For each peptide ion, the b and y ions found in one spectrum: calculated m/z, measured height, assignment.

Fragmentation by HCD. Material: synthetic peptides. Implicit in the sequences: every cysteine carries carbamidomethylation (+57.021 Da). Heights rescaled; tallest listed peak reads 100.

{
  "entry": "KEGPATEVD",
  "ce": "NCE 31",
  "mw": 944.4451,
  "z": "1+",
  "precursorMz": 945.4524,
  "ms2": [[233.113,7,"y2"],[258.145,8,"b2"],[483.256,38,"b5"],[584.304,39,"b6"],[631.293,42,"y6"],[688.315,61,"y7"],[713.346,82,"b7"],[812.415,100,"b8"],[817.357,11,"y8"]]
}

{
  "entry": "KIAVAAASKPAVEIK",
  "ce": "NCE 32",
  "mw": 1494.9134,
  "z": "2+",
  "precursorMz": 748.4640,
  "ms2": [[147.113,34,"y1"],[242.186,17,"b2"],[260.197,44,"y2"],[313.223,22,"b3"],[389.239,15,"y3"],[412.292,31,"b4"],[483.329,28,"b5"],[488.308,9,"y4"],[507.303,7,"y10^2"],[542.822,11,"y11^2"],[554.366,29,"b6"],[559.345,3,"y5"],[592.356,10,"y12^2"],[618.869,19,"b13^2"],[625.403,27,"b7"],[627.874,66,"y13^2"],[656.398,82,"y6"],[675.411,19,"b14^2"],[684.417,21,"y14^2"],[712.435,13,"b8"],[784.493,16,"y7"],[840.530,19,"b9"],[871.525,39,"y8"],[942.562,52,"y9"],[1008.620,3,"b11"],[1013.599,65,"y10"],[1084.636,100,"y11"],[1107.688,11,"b12"],[1183.704,30,"y12"],[1236.731,22,"b13"],[1254.742,45,"y13"],[1367.826,7,"y14"]]
}

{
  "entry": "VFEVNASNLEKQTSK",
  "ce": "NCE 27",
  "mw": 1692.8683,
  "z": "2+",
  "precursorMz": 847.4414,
  "ms2": [[247.144,50,"b2"],[376.187,100,"b3"],[591.346,25,"y5"],[659.852,75,"y12^2"],[660.335,50,"b6"],[724.373,75,"y13^2"],[797.907,50,"y14^2"],[1034.548,50,"y9"],[1105.585,50,"y10"],[1219.628,75,"y11"]]
}

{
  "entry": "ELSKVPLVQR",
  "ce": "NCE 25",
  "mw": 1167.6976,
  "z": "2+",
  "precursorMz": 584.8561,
  "ms2": [[175.119,3,"y1"],[243.134,8,"b2"],[303.178,1,"y2"],[330.166,3,"b3"],[402.246,1,"y3"],[420.277,3,"y7^2"],[458.261,9,"b4"],[463.793,18,"y8^2"],[520.335,5,"y9^2"],[557.329,26,"b5"],[612.383,100,"y5"],[711.451,28,"y6"],[839.546,6,"y7"],[926.578,14,"y8"]]
}

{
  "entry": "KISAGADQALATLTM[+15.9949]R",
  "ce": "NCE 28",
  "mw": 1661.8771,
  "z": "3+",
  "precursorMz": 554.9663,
  "ms2": [[175.119,4,"y1"],[242.186,4,"b2"],[268.647,3,"y4^2"],[319.171,8,"y5^2"],[322.154,5,"y2"],[329.218,2,"b3"],[354.689,7,"y6^2"],[386.203,21,"b8^2"],[411.231,6,"y7^2"],[421.722,38,"b9^2"],[423.202,49,"y3"],[446.750,2,"y8^2"],[457.277,1,"b5"],[478.264,16,"b10^2"],[513.783,5,"b11^2"],[528.314,9,"b6"],[536.286,35,"y4"],[564.306,8,"b12^2"],[637.334,85,"y5"],[643.341,12,"b7"],[708.371,100,"y6"],[767.898,2,"y15^2"],[771.400,30,"b8"],[821.455,26,"y7"],[842.437,91,"b9"],[892.492,8,"y8"],[955.521,16,"b10"],[1026.558,8,"b11"],[1127.605,3,"b12"]]
}

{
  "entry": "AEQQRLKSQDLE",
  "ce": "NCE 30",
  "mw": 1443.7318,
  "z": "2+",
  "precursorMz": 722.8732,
  "ms2": [[148.060,7,"y1"],[201.087,14,"b2"],[261.145,10,"y2"],[329.146,7,"b3"],[376.171,3,"y3"],[471.262,3,"b8^2"],[535.291,21,"b9^2"],[591.262,7,"y5"],[592.805,100,"b10^2"],[613.305,17,"b5"],[622.833,17,"y10^2"],[649.347,48,"b11^2"],[687.355,7,"y11^2"],[719.357,10,"y6"],[726.389,28,"b6"],[832.441,3,"y7"],[854.484,59,"b7"],[941.516,7,"b8"],[1069.575,7,"b9"],[1116.601,3,"y9"],[1184.602,7,"b10"]]
}

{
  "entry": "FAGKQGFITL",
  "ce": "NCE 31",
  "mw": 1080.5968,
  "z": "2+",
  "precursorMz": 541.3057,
  "ms2": [[132.102,31,"y1"],[219.113,28,"b2"],[233.150,100,"y2"],[276.134,4,"b3"],[368.692,6,"b7^2"],[404.229,7,"b4"],[475.758,7,"b9^2"],[532.288,15,"b5"],[589.309,12,"b6"],[678.382,3,"y6"],[736.378,54,"b7"],[849.462,38,"b8"],[863.499,33,"y8"],[934.536,16,"y9"],[950.509,7,"b9"]]
}

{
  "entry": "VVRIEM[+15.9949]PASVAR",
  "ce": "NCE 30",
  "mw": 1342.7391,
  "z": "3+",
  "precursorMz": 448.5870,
  "ms2": [[175.119,9,"y1"],[199.144,5,"b2"],[246.156,4,"y2"],[299.190,9,"b5^2"],[300.677,16,"y6^2"],[345.224,10,"y3"],[355.245,6,"b3"],[372.707,41,"b6^2"],[432.257,100,"y4"],[468.329,3,"b4"],[503.294,19,"y5"],[573.308,13,"y10^2"],[597.372,37,"b5"],[600.346,61,"y6"],[622.843,12,"y11^2"],[744.407,52,"b6"]]
}